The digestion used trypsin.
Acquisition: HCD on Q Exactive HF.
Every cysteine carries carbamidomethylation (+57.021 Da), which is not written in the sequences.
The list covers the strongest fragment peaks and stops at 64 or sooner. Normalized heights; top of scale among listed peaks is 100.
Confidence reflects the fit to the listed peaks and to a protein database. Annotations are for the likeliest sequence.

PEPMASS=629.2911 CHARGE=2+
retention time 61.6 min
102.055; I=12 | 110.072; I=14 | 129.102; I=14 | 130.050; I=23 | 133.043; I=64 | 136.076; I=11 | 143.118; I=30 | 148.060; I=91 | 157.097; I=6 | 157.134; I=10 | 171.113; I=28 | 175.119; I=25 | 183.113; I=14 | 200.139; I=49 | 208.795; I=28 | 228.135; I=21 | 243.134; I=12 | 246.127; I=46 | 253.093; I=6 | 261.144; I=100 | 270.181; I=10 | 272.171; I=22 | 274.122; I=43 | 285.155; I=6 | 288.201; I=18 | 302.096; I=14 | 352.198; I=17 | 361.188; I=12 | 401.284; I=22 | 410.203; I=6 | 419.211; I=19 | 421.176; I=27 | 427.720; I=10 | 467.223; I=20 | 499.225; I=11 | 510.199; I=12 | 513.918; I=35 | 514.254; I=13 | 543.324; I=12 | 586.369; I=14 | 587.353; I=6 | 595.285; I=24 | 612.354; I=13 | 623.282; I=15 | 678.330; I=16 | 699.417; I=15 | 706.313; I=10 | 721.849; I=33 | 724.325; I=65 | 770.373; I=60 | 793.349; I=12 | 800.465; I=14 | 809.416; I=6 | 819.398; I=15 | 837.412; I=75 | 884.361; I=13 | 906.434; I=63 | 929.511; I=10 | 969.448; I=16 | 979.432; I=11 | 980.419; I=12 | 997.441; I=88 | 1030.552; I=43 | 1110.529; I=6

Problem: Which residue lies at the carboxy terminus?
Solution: Glutamate, written E.

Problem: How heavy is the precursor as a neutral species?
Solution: The value is 1256.568 Da, the product of (m/z − 1.00728) and 2.

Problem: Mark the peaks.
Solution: y1 +E 148.060, y2 +L 261.144, y3 +C 421.176, b3 +TLH 352.198, b4 +D 467.223, b5 +Q 595.285, b6 +E 724.325, b7 +L 837.412, b7 2+ 419.211, b8 +C 997.441, b8 2+ 499.225, b9 +L 1110.529, y1-H2O 130.050, y2-H2O 243.134, b6-H2O 706.313, b7-H2O 819.398, b7-H2O 2+ 410.203, b8-H2O 979.432, b8-NH3 980.419, a7 809.416, a8 969.448, internal LC-CO 246.127, internal HD 253.093, internal LC 274.122, internal HDQE 510.199, imm E 102.055, imm H 110.072, imm C(cam) 133.043

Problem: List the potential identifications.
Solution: TLHDQELCLE (99%)

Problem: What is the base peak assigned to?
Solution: The signal at m/z 261.144 corresponds to y2, namely the last 2 residues (LE), charge 1+.

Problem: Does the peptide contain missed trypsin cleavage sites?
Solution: Missed sites: 0.

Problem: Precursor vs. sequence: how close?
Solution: From the calculated m/z, 629.2926, an error of -2.4 ppm follows.